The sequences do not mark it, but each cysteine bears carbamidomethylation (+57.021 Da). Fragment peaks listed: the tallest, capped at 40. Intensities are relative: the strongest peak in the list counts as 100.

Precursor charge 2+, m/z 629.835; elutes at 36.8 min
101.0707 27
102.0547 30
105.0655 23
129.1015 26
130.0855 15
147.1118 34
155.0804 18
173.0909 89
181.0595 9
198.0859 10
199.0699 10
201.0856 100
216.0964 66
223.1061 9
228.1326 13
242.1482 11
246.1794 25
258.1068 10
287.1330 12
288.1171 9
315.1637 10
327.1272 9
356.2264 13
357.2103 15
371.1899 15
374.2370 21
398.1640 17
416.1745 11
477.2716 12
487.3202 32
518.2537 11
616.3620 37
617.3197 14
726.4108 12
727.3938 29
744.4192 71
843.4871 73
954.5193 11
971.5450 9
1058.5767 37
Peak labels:
ion	m/z
y1	147.11
y2	246.18
y3	374.24
y4	487.32
y5	616.36
y6	744.42
y7	843.49
y8	971.55
y9	1058.58
b2	201.09
b3	288.12
b4	416.17
y1-H2O	129.10
y1-NH3	130.09
y3-H2O	356.23
y3-NH3	357.21
y6-H2O	726.41
y6-NH3	727.39
y8-NH3	954.52
y8-H2O²⁺	477.27
b4-H2O	398.16
a2	173.09
int. SQ-H2O	198.09
int. SQ	216.10
int. QV	228.13
int. LQ	242.15
int. QE	258.11
int. SQV	315.16
int. QEL	371.19
imm(Q)	101.07
imm(E)	102.05
Sequence: AESQVQELQVK (99%)
PTMs: none
Bond coverage: 9 of 10
Organism: Sparus aurata

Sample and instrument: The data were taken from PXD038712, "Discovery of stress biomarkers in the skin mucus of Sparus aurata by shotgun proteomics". The biological material was derived from Sparus aurata. Experimental condition: material: skin mucus; treatment: hypoxia. Proteolytic enzyme: trypsin. Analysis was carried out on Q Exactive.